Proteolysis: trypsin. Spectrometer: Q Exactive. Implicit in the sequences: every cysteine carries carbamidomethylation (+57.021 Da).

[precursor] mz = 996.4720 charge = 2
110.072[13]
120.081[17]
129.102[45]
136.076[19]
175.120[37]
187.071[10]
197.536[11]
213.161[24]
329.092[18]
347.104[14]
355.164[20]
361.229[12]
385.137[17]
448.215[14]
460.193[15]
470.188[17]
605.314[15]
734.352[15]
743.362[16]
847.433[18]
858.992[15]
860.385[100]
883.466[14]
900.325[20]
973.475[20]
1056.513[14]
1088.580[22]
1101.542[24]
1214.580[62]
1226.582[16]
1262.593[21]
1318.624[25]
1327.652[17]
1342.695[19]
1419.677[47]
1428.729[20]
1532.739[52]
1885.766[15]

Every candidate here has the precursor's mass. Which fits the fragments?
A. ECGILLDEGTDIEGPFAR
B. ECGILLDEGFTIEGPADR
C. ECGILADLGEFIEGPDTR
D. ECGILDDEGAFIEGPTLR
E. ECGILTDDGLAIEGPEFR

The peptide is ECGILTDDGLAIEGPEFR (E).

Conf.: 0.99
Annotation:
1532.74,y14
1419.68,y13
175.12,y1
1318.62,y12
1088.58,y10
847.43,y7
329.09,b3-H2O
120.08,imm(F)
734.35,y6
605.31,y5
460.19,b4
347.10,b3